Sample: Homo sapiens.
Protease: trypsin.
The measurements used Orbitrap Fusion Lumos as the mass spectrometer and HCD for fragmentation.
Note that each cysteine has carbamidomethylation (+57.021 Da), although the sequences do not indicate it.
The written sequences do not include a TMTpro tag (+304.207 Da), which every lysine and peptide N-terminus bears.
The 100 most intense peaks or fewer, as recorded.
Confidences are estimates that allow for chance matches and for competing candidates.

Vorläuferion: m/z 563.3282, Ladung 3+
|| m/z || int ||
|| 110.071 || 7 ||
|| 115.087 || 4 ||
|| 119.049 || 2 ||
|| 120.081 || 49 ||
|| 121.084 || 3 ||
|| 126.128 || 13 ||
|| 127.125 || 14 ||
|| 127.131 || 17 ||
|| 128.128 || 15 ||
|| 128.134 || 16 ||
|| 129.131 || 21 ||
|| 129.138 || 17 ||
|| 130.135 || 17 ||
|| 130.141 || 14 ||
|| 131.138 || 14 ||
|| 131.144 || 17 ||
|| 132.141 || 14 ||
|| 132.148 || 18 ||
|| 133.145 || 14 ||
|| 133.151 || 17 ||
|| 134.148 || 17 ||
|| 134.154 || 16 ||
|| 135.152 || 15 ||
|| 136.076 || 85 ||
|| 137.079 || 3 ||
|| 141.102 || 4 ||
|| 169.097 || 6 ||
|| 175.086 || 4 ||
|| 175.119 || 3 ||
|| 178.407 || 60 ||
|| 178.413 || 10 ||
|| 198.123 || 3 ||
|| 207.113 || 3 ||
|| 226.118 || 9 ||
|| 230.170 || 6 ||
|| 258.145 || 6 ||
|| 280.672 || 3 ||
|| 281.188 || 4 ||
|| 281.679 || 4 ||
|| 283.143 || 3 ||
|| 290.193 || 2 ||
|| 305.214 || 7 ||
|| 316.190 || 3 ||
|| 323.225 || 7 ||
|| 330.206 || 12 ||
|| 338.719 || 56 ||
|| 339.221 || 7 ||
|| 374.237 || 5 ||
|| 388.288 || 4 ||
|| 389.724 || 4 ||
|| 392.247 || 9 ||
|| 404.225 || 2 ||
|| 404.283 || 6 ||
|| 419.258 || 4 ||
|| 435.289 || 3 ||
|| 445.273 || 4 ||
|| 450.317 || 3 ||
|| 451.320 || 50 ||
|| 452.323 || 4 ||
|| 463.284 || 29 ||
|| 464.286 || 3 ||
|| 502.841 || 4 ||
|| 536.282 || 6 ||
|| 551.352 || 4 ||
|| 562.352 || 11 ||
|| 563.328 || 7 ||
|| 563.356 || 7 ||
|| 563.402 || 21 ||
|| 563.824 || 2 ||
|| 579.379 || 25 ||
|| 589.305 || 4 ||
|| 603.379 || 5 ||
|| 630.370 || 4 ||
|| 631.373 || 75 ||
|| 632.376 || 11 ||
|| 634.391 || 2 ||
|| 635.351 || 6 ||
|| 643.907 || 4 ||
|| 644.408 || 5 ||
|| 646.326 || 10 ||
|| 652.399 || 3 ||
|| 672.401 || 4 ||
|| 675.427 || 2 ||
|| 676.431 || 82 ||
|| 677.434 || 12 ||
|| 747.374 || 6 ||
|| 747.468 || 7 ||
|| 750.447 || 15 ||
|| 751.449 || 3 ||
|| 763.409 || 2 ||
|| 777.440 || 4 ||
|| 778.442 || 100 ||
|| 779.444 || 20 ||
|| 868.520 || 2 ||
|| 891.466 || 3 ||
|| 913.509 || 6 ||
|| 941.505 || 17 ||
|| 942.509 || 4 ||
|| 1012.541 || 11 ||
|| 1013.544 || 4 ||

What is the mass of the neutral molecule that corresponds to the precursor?
1686.963 Da. Working: subtract the proton mass 1.00728 from the m/z, then multiply by 3.

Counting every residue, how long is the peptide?
10 residues long.

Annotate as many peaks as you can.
[(120.081, "F immonium"), (121.084, "F immonium isotope"), (126.128, "tag reporter"), (127.125, "tag reporter"), (127.131, "tag reporter"), (128.128, "tag reporter"), (128.134, "tag reporter"), (129.131, "tag reporter"), (129.138, "tag reporter"), (130.135, "tag reporter"), (130.141, "tag reporter"), (131.138, "tag reporter"), (131.144, "tag reporter"), (132.141, "tag reporter"), (132.148, "tag reporter"), (133.145, "tag reporter"), (133.151, "tag reporter"), (134.148, "tag reporter"), (134.154, "tag reporter"), (135.152, "tag reporter"), (136.076, "Y immonium"), (137.079, "Y immonium isotope"), (141.102, "int(AP-CO)"), (169.097, "int(AP)"), (198.123, "int(PQ-CO)"), (226.118, "int(PQ)"), (281.679, "y2-NH3++"), (290.193, "y2++"), (305.214, "whole tag"), (330.206, "y3-NH3++"), (338.719, "y3++"), (339.221, "y3++ isotope"), (374.237, "y4++"), (392.247, "b1"), (435.289, "a2"), (445.273, "b2-H2O"), (451.320, "y1"), (452.323, "y1 isotope"), (463.284, "b2"), (464.286, "b2 isotope"), (563.328, "p+++"), (579.379, "y2"), (603.379, "a4"), (631.373, "b4"), (632.376, "b4 isotope"), (676.431, "y3"), (677.434, "y3 isotope"), (747.468, "y4"), (750.447, "a5"), (751.449, "a5 isotope"), (778.442, "b5"), (779.444, "b5 isotope"), (913.509, "a6"), (941.505, "b6"), (942.509, "b6 isotope"), (1012.541, "b7"), (1013.544, "b7 isotope")]

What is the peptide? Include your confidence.
SAPAFYAPQK 99%